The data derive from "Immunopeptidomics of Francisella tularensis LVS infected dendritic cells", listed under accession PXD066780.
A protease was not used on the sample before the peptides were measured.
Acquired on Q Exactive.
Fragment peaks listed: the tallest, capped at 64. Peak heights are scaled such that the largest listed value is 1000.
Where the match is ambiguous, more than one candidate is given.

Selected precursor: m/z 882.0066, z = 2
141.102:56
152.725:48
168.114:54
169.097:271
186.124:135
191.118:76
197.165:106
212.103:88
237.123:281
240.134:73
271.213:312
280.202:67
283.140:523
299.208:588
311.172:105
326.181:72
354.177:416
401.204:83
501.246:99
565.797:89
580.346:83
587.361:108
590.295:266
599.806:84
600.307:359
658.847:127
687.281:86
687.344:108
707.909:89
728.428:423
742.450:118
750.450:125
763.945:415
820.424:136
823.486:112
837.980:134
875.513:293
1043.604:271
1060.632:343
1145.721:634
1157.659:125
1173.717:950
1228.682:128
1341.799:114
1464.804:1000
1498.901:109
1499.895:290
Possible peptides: {"KGIPVYRFVLPANAFA": 0.90}
Modifications: none
Error: +3.2 ppm
Matched intensity: 68%
Backbone bonds with an ion: 7 of 15
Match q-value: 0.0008
Observed mass: 1761.999 Da
Order not shown by the fragments: K1-G2, P4-V9, P11-A12, F15-A16
Ion assignments:
- 1464.804: y_13
- 1173.717: b_10
- 1145.721: a_10
- 299.208: b_3
- 283.140: int PAN
- 728.428: b_13++
- 354.177: int PANA
- 763.945: b_14++
- 1060.632: b_9
- 271.213: a_3
- 237.123: y_2
- 1043.604: b_9-NH3
- 169.097: b_2-NH3
- 590.295: y_6
- 186.124: b_2
- 1341.799: b_12
- 587.361: b_10++
- 501.246: int PANAF
- 168.114: b_2-H2O